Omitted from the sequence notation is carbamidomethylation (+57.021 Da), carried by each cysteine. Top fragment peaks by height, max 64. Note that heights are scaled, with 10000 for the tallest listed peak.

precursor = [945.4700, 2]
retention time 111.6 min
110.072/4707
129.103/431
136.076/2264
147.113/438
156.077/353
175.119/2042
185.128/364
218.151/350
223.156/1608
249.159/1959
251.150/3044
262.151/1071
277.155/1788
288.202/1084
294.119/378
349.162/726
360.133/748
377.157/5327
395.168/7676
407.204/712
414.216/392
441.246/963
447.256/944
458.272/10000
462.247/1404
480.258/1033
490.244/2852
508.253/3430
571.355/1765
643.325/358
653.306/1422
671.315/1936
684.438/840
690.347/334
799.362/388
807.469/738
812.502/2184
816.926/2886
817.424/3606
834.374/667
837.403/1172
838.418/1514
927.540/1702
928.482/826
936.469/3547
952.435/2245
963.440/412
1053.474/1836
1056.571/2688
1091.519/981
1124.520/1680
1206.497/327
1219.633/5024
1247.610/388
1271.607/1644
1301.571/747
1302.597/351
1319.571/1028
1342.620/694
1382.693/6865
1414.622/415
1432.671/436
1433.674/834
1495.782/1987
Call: EQHLYYQ[+0.9840]DQLLPVSR
Posterior probability: 99%
Modified residues: deamidation on Q7 | Molecular formula: C85H128N22O27 | Intensity explained: 79% | Residues whose order the peaks leave open: E1-Q2, P12-V13
Interpreted peaks: y1 (175.119), y2 (262.151), y4 (458.272), y5 (571.355), y6 (684.438), y7 (812.502), y8 (927.540), y9 (1056.571), y10 (1219.633), y11 (1382.693), y12 (1495.782), y13++ (816.926), b3 (395.168), b4 (508.253), b5 (671.315), b6 (834.374), b9 (1206.497), b10 (1319.571), b11 (1432.671), y4-NH3 (441.246), b3-H2O (377.157), b4-H2O (490.244), b5-H2O (653.306), b10-H2O (1301.571), a4 (480.258), a5 (643.325), precursor-H2O++ (936.469), int. HL-CO (223.156), int. LY-CO (249.159), int. HL (251.150), int. LY (277.155), int. HLY (414.216), imm. H (110.072), imm. Y (136.076), y13++ M+1 (817.424)

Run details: The specimen is from Homo sapiens. Sample details: material: prostate tissue, FFPE radical prostatectomy; method: Super-SILAC spike-in standard, Q Exactive; extract: whole cell protein extract, FASP digest, SAX fractionation. The proteins underwent trypsin digestion. Fragmentation technique: HCD.